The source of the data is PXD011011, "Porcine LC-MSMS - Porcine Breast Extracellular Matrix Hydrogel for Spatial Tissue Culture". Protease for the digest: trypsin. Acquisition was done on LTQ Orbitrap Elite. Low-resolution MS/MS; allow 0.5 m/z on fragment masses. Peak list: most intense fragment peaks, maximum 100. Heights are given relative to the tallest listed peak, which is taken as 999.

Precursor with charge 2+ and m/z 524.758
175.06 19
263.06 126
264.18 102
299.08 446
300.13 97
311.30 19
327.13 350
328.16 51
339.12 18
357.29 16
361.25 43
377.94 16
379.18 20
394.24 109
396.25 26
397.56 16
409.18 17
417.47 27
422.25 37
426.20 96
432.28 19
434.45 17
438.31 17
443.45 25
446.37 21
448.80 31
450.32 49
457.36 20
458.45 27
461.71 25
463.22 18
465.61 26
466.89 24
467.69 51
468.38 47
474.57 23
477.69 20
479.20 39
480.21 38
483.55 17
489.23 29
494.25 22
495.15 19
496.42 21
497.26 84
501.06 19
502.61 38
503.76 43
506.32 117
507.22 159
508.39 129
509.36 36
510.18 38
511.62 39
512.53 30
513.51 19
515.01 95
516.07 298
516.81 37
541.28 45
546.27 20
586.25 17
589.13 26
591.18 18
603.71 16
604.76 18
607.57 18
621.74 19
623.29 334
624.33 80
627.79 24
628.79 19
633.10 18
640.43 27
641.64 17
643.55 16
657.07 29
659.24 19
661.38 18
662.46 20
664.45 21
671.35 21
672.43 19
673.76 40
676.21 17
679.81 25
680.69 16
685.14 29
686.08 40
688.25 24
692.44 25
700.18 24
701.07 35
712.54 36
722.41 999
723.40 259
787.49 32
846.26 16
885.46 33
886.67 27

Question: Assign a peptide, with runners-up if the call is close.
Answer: YYVDFSVR
Conf.: very high

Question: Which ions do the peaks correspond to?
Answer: {"361.25": "y3", "623.29": "y5", "722.41": "y6", "885.46": "y7", "327.13": "b2", "426.20": "b3", "541.28": "b4", "688.25": "b5", "299.08": "a2", "516.07": "precursor-H2O²⁺", "624.33": "y5+i", "723.40": "y6+i"}

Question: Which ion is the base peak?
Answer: m/z 722.41 corresponds to y6, i.e. the last 6 residues (VDFSVR), charge 1+.

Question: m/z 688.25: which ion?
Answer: m/z 688.25 is b5: the first 5 residues (YYVDF), charge 1+.

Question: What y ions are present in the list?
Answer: y3, y5, y6 and y7.